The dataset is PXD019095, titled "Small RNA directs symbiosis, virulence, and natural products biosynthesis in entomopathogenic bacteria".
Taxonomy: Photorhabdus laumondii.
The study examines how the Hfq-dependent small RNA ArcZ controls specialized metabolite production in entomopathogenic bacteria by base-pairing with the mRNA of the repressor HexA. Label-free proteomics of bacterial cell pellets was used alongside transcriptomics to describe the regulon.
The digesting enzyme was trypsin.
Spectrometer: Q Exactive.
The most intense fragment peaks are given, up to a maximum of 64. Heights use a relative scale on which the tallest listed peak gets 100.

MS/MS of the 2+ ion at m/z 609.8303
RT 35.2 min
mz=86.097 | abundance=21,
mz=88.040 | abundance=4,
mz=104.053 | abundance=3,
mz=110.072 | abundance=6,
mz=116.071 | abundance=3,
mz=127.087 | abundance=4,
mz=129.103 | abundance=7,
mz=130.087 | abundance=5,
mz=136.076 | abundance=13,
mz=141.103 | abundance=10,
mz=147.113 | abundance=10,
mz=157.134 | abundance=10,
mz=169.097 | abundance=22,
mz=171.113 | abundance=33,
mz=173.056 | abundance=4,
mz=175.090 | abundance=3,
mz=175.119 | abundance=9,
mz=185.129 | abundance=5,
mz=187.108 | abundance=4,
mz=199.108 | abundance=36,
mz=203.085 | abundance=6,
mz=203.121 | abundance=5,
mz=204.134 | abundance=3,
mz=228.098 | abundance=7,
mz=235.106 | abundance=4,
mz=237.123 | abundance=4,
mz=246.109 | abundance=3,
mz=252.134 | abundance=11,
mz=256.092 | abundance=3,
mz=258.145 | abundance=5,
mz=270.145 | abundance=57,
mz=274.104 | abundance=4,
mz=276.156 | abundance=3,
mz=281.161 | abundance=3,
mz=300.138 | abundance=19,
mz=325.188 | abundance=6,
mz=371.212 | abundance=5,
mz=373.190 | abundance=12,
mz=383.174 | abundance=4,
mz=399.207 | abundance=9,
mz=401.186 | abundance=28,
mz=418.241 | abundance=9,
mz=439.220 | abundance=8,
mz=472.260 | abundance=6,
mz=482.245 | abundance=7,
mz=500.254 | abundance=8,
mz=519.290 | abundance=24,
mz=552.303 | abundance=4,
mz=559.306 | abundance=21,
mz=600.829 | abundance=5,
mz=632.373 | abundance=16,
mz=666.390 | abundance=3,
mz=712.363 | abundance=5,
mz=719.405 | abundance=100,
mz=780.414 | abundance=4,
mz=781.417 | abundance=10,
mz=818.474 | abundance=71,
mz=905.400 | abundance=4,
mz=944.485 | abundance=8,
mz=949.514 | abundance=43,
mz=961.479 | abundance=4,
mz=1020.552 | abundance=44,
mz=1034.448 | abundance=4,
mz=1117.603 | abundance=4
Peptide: TPAMVSITGSVR (prob. 99%)
Modified residues: none; Theoretical neutral mass: 1217.6438 Da; Share of listed intensity explained: 80%; Bond coverage: 9 of 11; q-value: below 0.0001; Source protein: Salicylaldehyde dehydrogenase (GPY51_03970, A0A6L9JIT4); Position in protein: 219-230; Precursor neutral mass: 1217.646 Da
Ion assignments:
y7 719.405
y8 818.474
b3 270.145
y10 1020.552
y9 949.514
b2 199.108
a2 171.113
b4 401.186
y5 519.290
internal-PA 169.097
y11²⁺ 559.306
immonium L/I 86.097
internal-PAM 300.138
y6 632.373
a4 373.190
b3-H2O 252.134
internal-PA-CO 141.103
internal-PAMV 399.207
y1 175.119
y4 418.241
b5 500.254
internal-TGS-H2O 228.098
b5-H2O 482.245
internal-AM 203.085
a5 472.260
parent-H2O²⁺ 600.829
b4-H2O 383.174
internal-VS 187.108
y11 1117.603
internal-AM-CO 175.090
immonium M 104.053
internal-TGS 246.109